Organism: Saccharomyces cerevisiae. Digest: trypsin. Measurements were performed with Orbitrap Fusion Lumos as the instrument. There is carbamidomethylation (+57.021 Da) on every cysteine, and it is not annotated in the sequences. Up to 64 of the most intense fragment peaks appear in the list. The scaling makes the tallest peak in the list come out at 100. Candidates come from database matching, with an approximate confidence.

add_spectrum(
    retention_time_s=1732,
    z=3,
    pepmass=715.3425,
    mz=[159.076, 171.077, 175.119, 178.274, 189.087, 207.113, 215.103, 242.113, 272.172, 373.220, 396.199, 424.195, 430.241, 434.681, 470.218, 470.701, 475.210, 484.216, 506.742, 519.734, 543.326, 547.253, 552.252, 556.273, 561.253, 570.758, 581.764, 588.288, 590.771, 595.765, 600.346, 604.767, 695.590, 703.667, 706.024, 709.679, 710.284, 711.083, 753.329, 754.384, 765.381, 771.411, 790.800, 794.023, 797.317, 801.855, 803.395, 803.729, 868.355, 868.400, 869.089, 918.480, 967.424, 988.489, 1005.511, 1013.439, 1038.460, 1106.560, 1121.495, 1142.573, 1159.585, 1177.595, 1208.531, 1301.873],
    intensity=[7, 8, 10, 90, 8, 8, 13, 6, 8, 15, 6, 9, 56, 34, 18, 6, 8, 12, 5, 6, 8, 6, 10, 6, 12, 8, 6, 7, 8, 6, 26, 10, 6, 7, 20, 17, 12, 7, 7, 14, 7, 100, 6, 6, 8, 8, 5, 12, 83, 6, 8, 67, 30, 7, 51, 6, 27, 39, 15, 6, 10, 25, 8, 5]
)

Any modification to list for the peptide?
Nope.

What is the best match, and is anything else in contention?
1. ASGAHQSNDVATSFGNGLGPTR - 99%

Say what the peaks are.
- y8, 771.411
- b9, 868.355
- y9, 918.480
- y4, 430.241
- y10, 1005.511
- y11, 1106.560
- b9++, 434.681
- b10, 967.424
- b11, 1038.460
- y6, 600.346
- y12, 1177.595
- y3, 373.220
- b12-H2O, 1121.495
- y8-NH3, 754.384
- internal-DV, 215.103
- b10++, 484.216
- b12-H2O++, 561.253
- b6, 552.252
- b13-H2O++, 604.767
- y12-H2O, 1159.585
- y1, 175.119
- b5, 424.195
- internal-TS-H2O, 171.077
- b13-H2O, 1208.531
- internal-TS, 189.087
- y5, 543.326
- y4-NH3++, 207.113
- b10-H2O++, 475.210
- y10-NH3, 988.489
- b2, 159.076
- b8, 753.329
- b11++, 519.734
- a5, 396.199

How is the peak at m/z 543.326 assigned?
Assignment for m/z 543.326: y5, i.e. the last 5 residues (LGPTR), charge 1+.

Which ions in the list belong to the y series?
y1, y3, y4, y5, y6, y8, y9, y10, y11 and y12.

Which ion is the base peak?
Ion: y8. m/z: 771.411. Corresponds to the last 8 residues (GNGLGPTR), charge 1+.

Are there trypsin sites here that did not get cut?
None present.